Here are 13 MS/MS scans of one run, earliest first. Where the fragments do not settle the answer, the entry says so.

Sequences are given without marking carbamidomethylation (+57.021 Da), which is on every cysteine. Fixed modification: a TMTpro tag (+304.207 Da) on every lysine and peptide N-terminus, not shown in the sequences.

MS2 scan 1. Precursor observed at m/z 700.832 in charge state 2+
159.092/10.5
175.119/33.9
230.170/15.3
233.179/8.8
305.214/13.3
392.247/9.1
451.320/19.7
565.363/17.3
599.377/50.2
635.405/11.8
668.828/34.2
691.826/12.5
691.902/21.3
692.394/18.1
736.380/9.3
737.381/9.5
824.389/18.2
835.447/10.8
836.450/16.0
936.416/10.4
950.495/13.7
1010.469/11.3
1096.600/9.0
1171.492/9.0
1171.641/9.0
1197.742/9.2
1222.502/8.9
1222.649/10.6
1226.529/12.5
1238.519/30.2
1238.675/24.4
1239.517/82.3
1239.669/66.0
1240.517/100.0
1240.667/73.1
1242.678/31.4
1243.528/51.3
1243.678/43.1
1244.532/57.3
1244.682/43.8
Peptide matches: {"CASSNWSER": "90%"}
Explained intensity: 11%; Cleavages seen: 4 of 8
Ions assigned: 159.092 = imm(W); 175.119 = y(1); 305.214 = cleaved tag; 691.826 = p-H2O^2; 824.389 = b(5); 936.416 = y(8); 1010.469 = b(6)

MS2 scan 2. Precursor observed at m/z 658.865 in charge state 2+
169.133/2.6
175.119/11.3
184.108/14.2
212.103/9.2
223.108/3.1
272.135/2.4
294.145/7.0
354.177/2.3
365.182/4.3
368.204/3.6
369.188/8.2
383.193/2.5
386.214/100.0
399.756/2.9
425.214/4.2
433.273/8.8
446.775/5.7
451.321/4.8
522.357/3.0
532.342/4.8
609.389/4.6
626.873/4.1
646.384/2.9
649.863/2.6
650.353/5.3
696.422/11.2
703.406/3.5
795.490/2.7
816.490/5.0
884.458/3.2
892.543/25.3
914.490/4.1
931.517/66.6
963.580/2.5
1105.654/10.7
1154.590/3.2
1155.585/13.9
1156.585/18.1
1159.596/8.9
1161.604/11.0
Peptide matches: {"QVNGIDPNR": "99%"}
Explained intensity: 62%; Cleavages seen: 7 of 8; From protein: Syntaxin-binding protein 6 (Stxbp6, Q8R3T5); Taxon: Mus musculus
Ions assigned: 175.119 = y(1); 184.108 = internal-PN-CO; 212.103 = internal-PN; 272.135 = y(2)-NH3; 368.204 = y(3)-H2O; 369.188 = y(3)-NH3; 383.193 = internal-GIDP; 386.214 = y(3); 433.273 = b(1); 532.342 = b(2); 646.384 = b(3); 649.863 = p-H2O^2; 650.353 = p-NH3^2; 703.406 = b(4); 816.490 = b(5); 884.458 = y(8); 914.490 = b(6)-NH3; 931.517 = b(6)

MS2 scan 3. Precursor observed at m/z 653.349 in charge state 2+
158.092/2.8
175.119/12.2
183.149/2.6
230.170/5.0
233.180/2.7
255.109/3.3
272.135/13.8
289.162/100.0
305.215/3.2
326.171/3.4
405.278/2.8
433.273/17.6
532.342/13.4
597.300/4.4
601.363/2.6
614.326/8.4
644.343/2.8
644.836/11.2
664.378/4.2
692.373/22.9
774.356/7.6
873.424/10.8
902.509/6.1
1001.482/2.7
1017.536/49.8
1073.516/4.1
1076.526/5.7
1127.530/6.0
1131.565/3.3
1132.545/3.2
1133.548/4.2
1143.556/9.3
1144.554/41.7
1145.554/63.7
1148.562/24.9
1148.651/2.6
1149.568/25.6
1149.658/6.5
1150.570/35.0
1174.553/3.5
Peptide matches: {"QVCPLDNR": "99%"}
Explained intensity: 54%; Cleavages seen: 6 of 7; From protein: E3 ubiquitin-protein ligase RBX1 (Rbx1, P62878); Taxon: Mus musculus
Ions assigned: 158.092 = y(1)-NH3; 175.119 = y(1); 272.135 = y(2)-NH3; 289.162 = y(2); 305.215 = cleaved tag; 326.171 = internal-PLD; 405.278 = a(1); 433.273 = b(1); 532.342 = b(2); 597.300 = y(5)-NH3; 614.326 = y(5); 644.343 = p-H2O^2; 644.836 = p-NH3^2; 664.378 = a(3); 692.373 = b(3); 774.356 = y(6); 873.424 = y(7); 902.509 = b(5); 1017.536 = b(6)

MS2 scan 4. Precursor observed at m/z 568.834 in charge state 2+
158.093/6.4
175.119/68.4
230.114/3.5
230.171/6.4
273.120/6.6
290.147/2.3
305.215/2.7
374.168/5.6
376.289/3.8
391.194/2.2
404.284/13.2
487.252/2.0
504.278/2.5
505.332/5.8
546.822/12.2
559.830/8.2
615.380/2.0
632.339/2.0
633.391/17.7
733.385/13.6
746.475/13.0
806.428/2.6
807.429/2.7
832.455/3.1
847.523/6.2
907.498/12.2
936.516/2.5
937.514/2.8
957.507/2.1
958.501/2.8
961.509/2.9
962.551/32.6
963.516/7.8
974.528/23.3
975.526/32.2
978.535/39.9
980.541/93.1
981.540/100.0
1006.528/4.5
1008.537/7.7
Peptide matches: {"VTQLTDR": "99%"}
Explained intensity: 37%; Cleavages seen: 6 of 6; From protein: Desmoplakin (Dsp, E9Q557); Taxon: Mus musculus
Ions assigned: 158.093 = y(1)-NH3; 175.119 = y(1); 273.120 = y(2)-NH3; 290.147 = y(2); 305.215 = cleaved tag; 374.168 = y(3)-NH3; 376.289 = a(1); 391.194 = y(3); 404.284 = b(1); 487.252 = y(4)-NH3; 504.278 = y(4); 505.332 = b(2); 559.830 = p-H2O^2; 615.380 = b(3)-H2O; 632.339 = y(5); 633.391 = b(3); 733.385 = y(6); 746.475 = b(4); 847.523 = b(5); 962.551 = b(6)

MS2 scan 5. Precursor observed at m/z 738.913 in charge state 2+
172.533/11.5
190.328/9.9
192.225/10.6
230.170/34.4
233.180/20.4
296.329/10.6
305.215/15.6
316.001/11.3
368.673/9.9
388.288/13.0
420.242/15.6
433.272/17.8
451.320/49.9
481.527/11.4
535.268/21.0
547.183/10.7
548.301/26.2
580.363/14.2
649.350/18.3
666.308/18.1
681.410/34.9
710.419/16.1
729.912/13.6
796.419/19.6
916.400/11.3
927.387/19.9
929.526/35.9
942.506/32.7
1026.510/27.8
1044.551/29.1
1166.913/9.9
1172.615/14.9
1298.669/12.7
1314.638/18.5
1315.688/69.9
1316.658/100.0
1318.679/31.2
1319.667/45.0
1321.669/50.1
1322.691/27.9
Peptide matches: {"QDTFTEK": "99%"}
Explained intensity: 31%; Cleavages seen: 6 of 6; From protein: Intermembrane lipid transfer protein VPS13A (Vps13a, Q5H8C4); Taxon: Mus musculus
Ions assigned: 305.215 = cleaved tag; 433.272 = b(1); 451.320 = y(1); 548.301 = b(2); 580.363 = y(2); 649.350 = b(3); 681.410 = y(3); 729.912 = p-H2O^2; 796.419 = b(4); 929.526 = y(5); 1026.510 = b(6); 1044.551 = y(6)

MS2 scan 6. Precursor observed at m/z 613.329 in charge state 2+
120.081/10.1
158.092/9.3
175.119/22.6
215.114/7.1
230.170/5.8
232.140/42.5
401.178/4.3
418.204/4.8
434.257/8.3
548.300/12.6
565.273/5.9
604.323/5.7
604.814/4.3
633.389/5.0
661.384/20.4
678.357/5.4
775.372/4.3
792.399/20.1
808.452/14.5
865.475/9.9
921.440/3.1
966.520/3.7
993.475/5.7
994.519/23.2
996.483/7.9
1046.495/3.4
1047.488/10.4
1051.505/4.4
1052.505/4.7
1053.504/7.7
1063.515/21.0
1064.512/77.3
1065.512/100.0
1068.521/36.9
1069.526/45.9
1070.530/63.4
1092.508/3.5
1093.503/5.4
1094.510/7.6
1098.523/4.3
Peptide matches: {"ENIFGEGR": "99%"}
Explained intensity: 37%; Cleavages seen: 7 of 7; From protein: Protein kinase C delta type (Prkcd, P28867); Taxon: Mus musculus
Ions assigned: 120.081 = imm(F); 158.092 = y(1)-NH3; 175.119 = y(1); 215.114 = y(2)-NH3; 232.140 = y(2); 401.178 = y(4)-NH3; 418.204 = y(4); 434.257 = b(1); 548.300 = b(2); 565.273 = y(5); 604.323 = p-H2O^2; 604.814 = p-NH3^2; 633.389 = a(3); 661.384 = b(3); 678.357 = y(6); 775.372 = y(7)-NH3; 792.399 = y(7); 808.452 = b(4); 865.475 = b(5); 966.520 = a(6); 994.519 = b(6)

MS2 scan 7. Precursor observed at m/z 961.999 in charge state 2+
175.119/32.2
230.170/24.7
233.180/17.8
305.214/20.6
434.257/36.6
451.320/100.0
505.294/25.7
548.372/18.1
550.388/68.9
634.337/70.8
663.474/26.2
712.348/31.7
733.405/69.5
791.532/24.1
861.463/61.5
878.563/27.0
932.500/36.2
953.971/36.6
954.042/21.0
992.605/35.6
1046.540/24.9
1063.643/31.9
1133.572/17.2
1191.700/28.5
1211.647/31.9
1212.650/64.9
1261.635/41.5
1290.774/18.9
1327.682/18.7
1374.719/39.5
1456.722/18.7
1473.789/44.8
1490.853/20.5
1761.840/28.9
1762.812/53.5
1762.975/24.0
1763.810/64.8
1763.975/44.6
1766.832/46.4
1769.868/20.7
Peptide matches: {"YEDSNNLGTSHLLR": "60%"}
Ions assigned: 175.119 = y(1); 305.214 = cleaved tag; 712.348 = b(3); 1211.647 = y(11)

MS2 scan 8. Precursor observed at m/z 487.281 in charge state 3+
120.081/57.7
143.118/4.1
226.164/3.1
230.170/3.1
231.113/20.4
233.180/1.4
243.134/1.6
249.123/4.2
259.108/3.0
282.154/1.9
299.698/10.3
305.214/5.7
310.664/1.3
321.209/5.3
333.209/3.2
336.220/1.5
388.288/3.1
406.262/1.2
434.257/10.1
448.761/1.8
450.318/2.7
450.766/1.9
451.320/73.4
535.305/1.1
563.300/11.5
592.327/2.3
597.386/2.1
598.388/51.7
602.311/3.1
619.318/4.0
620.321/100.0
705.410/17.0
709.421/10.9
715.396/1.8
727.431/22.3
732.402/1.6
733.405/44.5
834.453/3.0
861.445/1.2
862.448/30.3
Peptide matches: {"EEGIEFK": "99%"}
Explained intensity: 87%; Cleavages seen: 6 of 6; From protein: Dihydrolipoyl dehydrogenase, mitochondrial (Dld, O08749); Taxon: Mus musculus
Ions assigned: 120.081 = imm(F); 226.164 = y(1)^2; 243.134 = internal-IE; 299.698 = y(2)^2; 305.214 = cleaved tag; 406.262 = a(1); 434.257 = b(1); 451.320 = y(1); 535.305 = a(2); 563.300 = b(2); 592.327 = a(3); 598.388 = y(2); 602.311 = b(3)-H2O; 620.321 = b(3); 705.410 = a(4); 709.421 = y(3)-H2O; 715.396 = b(4)-H2O; 727.431 = y(3); 733.405 = b(4); 834.453 = a(5); 862.448 = b(5)

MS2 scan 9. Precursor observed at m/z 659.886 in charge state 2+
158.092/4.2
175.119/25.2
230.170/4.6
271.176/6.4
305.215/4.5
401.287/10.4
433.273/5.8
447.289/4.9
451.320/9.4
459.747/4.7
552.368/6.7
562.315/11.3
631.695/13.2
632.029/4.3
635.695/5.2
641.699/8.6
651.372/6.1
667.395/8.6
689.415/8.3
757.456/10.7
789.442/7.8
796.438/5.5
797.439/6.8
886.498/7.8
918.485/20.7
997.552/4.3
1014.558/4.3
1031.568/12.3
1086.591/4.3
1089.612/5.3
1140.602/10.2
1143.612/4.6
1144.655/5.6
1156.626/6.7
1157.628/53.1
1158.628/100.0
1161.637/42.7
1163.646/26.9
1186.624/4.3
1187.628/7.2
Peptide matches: {"QEVQELLR": "99%"}
Explained intensity: 28%; Cleavages seen: 6 of 7
Ions assigned: 158.092 = y(1)-NH3; 175.119 = y(1); 271.176 = y(2)-NH3; 305.215 = cleaved tag; 401.287 = y(3); 433.273 = b(1); 562.315 = b(2); 651.372 = p-NH3^2; 757.456 = y(6); 789.442 = b(4); 886.498 = y(7); 918.485 = b(5); 1031.568 = b(6); 1144.655 = b(7)

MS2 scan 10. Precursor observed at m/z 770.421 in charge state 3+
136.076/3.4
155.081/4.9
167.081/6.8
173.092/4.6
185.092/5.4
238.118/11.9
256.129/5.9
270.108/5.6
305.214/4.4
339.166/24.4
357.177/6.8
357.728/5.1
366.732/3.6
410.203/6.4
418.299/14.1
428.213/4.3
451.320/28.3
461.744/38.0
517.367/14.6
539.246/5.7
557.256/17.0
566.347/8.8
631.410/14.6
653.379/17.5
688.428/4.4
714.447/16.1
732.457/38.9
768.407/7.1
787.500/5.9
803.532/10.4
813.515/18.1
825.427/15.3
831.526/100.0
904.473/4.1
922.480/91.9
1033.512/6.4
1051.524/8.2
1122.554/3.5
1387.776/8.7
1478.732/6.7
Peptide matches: {"LVNTVPSATAEPGDSDK": "99%"}
Explained intensity: 90%; Cleavages seen: 13 of 16; From protein: Probable cysteine--tRNA ligase, mitochondrial (Cars2, Q8BYM8); Taxon: Mus musculus
Ions assigned: 155.081 = internal-PG; 167.081 = internal-PS-H2O; 173.092 = internal-AT; 185.092 = internal-PS; 238.118 = internal-PSA-H2O; 256.129 = internal-PSA; 270.108 = internal-PGD; 305.214 = cleaved tag; 357.177 = internal-PSAT; 418.299 = b(1); 428.213 = internal-PSATA; 451.320 = y(1); 461.744 = y(6)^2; 517.367 = b(2); 557.256 = internal-PSATAE; 566.347 = y(2); 631.410 = b(3); 653.379 = y(3); 714.447 = b(4)-H2O; 732.457 = b(4); 768.407 = y(4); 803.532 = a(5); 813.515 = b(5)-H2O; 825.427 = y(5); 831.526 = b(5); 904.473 = y(6)-H2O; 922.480 = y(6); 1033.512 = y(7)-H2O; 1051.524 = y(7); 1122.554 = y(8); 1387.776 = b(11); 1478.732 = y(12)

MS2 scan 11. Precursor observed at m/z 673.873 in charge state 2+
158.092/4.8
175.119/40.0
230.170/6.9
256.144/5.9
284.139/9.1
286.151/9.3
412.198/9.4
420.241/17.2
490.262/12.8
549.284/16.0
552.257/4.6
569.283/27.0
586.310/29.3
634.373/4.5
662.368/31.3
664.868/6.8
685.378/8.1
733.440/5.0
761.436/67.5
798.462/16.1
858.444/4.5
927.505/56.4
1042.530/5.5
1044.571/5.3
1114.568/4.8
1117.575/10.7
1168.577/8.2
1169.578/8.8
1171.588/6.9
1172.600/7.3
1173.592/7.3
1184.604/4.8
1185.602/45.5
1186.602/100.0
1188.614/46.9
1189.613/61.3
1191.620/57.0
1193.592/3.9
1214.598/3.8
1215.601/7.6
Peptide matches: {"DEIVPWQR": "99%"}
Explained intensity: 47%; Cleavages seen: 6 of 7; From protein: Palmitoyl-protein thioesterase ABHD10, mitochondrial (Abhd10, Q6PE15); Taxon: Mus musculus
Ions assigned: 158.092 = y(1)-NH3; 175.119 = y(1); 256.144 = internal-PW-CO; 284.139 = internal-PW; 286.151 = y(2)-NH3; 412.198 = internal-PWQ; 420.241 = b(1); 549.284 = b(2); 569.283 = y(4)-NH3; 586.310 = y(4); 634.373 = a(3); 662.368 = b(3); 664.868 = p-H2O^2; 685.378 = y(5); 733.440 = a(4); 761.436 = b(4); 798.462 = y(6); 927.505 = y(7); 1044.571 = b(6)

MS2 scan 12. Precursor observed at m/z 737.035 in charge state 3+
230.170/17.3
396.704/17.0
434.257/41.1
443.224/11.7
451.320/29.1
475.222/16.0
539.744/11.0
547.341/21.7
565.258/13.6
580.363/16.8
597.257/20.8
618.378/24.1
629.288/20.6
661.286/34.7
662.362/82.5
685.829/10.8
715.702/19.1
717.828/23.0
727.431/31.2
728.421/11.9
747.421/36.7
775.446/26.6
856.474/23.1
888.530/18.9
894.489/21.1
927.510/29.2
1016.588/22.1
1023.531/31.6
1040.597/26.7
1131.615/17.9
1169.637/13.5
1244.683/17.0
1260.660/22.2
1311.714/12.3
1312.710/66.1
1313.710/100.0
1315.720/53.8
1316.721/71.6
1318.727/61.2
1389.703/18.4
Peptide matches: {"SGM(+15.99)SHEEDQLIPNLYR": "90%"}
Explained intensity: 29%; Cleavages seen: 7 of 15; From protein: Pre-mRNA-processing-splicing factor 8 (Prpf8, Q99PV0); Taxon: Mus musculus
Ions assigned: 475.222 = b(6)^2; 539.744 = b(7)^2; 597.257 = b(8)^2; 661.286 = b(9)^2; 662.362 = y(5); 715.702 = p-CH4SO^3; 717.828 = b(10)^2; 775.446 = y(6); 888.530 = y(7); 1016.588 = y(8); 1131.615 = y(9); 1260.660 = y(10); 1389.703 = y(11)

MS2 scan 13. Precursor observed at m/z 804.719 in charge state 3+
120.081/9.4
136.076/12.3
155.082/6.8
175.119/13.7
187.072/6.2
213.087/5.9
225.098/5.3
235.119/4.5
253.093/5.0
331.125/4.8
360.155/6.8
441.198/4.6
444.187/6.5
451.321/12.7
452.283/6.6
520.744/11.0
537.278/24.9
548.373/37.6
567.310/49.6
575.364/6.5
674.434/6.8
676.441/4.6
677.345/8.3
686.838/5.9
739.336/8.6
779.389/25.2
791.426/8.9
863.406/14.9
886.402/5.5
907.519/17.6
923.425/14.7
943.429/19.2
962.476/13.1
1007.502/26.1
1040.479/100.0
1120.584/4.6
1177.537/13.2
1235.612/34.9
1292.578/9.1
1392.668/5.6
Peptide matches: {"FDPDLDLDHPGFSDQAYR": "99%"}
Explained intensity: 72%; Cleavages seen: 12 of 17; From protein: Tyrosine 3-monooxygenase (Th, P24529); Taxon: Mus musculus
Ions assigned: 120.081 = imm(F); 136.076 = imm(Y); 155.082 = internal-PG; 175.119 = y(1); 213.087 = internal-DP; 225.098 = internal-DH-CO; 235.119 = internal-HP; 253.093 = internal-DH; 331.125 = internal-SDQ; 441.198 = internal-DPDL; 452.283 = b(1); 520.744 = y(9)^2; 537.278 = y(4); 567.310 = b(2); 686.838 = b(9)^2; 739.336 = y(6); 779.389 = b(4); 886.402 = y(7); 923.425 = y(16)^2; 943.429 = y(8); 1007.502 = b(6); 1040.479 = y(9); 1120.584 = b(7); 1177.537 = y(10); 1235.612 = b(8)

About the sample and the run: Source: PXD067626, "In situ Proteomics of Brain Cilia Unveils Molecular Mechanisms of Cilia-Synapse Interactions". The material is from Mus musculus. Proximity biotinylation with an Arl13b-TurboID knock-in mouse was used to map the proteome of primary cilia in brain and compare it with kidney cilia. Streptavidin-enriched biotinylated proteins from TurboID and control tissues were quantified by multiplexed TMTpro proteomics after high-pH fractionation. Recorded for this sample: extract: streptavidin-enriched biotinylated proteins; fraction: fraction 4. Cleaved with trypsin. The data were collected using HCD fragmentation.